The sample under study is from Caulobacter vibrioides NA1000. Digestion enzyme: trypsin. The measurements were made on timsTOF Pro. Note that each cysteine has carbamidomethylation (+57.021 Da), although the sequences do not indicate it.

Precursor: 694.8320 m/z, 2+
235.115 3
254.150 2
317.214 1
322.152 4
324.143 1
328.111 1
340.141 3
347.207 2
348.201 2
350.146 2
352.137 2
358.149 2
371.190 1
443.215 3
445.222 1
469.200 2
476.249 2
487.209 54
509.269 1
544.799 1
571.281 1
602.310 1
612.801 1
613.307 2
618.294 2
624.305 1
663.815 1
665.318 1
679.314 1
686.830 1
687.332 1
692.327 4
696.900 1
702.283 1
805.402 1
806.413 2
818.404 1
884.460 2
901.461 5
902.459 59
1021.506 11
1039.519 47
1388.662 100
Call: YWHPLTDETAR
Confidence: 0.99
Lower-ranked matches: -
Chemical formula: C63H89N17O19 | Calculated mass: 1387.6521 Da | Mass error: -1.9 ppm | Intensity explained: 87% | Organism: Caulobacter vibrioides
Peak assignments: 322.152 a2, 347.207 y3, 348.201 int(HPL), 350.146 b2, 443.215 y8-17^2, 469.200 b3-18, 476.249 y4, 487.209 b3, 613.307 y10^2, 692.327 y6, 805.402 y7, 884.460 y8-18, 902.459 y8, 1021.506 y9-18, 1039.519 y9, 1388.662 precursor